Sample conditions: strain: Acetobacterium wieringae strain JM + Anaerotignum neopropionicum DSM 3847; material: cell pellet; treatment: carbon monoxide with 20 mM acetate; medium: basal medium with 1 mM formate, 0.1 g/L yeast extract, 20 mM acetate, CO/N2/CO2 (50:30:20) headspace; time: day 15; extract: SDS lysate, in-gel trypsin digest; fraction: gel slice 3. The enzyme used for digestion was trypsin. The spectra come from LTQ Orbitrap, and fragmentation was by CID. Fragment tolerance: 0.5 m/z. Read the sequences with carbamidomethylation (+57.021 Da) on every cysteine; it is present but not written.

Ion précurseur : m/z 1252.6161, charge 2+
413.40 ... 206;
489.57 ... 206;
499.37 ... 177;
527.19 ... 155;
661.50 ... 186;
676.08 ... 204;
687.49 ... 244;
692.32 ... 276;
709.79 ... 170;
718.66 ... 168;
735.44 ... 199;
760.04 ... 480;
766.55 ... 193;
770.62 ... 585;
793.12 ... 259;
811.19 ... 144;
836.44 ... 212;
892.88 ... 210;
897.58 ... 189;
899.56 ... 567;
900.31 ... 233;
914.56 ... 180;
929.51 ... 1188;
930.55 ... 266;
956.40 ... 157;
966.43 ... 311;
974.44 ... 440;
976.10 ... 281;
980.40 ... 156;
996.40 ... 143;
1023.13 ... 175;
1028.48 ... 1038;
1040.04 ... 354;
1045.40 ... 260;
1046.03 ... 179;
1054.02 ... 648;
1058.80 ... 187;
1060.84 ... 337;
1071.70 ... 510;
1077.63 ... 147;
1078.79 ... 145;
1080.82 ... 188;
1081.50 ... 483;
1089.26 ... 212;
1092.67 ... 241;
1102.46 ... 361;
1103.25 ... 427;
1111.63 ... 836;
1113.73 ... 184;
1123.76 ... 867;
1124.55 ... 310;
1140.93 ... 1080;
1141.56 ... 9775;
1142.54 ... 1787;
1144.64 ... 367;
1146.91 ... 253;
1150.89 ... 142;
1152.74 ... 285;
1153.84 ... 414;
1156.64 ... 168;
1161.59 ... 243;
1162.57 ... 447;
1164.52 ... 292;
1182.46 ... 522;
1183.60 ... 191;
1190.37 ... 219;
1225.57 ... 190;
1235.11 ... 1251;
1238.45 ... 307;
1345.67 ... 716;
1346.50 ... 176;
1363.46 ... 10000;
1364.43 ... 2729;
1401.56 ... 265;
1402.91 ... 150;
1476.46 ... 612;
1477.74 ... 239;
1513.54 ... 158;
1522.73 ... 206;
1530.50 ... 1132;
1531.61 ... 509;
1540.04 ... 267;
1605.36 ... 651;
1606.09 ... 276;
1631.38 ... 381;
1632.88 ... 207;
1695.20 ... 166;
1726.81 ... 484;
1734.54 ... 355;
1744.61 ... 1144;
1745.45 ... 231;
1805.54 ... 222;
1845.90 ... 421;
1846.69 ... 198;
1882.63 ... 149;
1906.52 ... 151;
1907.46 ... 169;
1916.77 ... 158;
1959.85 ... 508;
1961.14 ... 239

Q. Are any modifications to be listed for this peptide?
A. No modification to report.

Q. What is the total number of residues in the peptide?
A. It contains 22 residues.

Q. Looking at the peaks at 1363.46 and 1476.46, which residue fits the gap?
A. Observed 113.00, residue mass 113.08, matched to leucine or isoleucine (L/I).

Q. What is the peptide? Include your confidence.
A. VLKGEATAEEIPYETITNFDTY
Chance of being right: 0.99

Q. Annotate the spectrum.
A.
760.04  y6
974.44  y8
1028.48  b10
1103.25  y9
1111.63  b20²⁺
1141.56  b11
1142.54  b11+i
1238.45  b12
1363.46  y11
1364.43  y11+i
1401.56  b13
1476.46  y12
1530.50  b14
1531.61  b14+i
1726.81  b16-H2O
1734.54  y14
1744.61  b16
1745.45  b16+i
1805.54  y15
1845.90  b17